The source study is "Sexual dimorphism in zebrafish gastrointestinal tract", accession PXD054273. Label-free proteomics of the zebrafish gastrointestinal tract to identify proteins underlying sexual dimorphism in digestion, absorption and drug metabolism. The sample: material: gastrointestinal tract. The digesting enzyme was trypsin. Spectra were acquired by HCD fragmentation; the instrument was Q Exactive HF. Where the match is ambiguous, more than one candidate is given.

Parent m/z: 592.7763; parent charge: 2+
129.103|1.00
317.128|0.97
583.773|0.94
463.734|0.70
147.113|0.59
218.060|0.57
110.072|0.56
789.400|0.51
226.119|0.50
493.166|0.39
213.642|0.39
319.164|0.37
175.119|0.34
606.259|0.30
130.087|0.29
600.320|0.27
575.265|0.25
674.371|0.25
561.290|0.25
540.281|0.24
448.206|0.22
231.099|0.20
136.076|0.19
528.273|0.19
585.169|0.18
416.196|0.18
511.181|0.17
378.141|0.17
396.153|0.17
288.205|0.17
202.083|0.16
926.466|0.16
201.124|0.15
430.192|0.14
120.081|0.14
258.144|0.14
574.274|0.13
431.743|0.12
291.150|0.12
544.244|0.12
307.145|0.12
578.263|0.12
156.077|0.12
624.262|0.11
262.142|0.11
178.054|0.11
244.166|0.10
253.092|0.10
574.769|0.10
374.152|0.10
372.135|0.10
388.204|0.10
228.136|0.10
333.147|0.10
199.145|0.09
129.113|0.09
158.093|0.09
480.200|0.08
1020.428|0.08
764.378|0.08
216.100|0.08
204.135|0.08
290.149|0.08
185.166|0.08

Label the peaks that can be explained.
147.113 y1
262.142 y2
319.164 y3
448.206 y4
561.290 y5
674.371 y6
789.400 y7
926.466 y8
463.734 y8++
396.153 b3
511.181 b4
624.262 b5
129.103 y1-H2O
130.087 y1-NH3
430.192 y4-H2O
378.141 b3-H2O
493.166 b4-H2O
606.259 b5-H2O
1020.428 b9-H2O
231.099 a2
583.773 precursor-H2O++
253.092 internal HD
110.072 immonium H

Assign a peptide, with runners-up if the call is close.
EEHDIIEGDK
Est. probability: 99%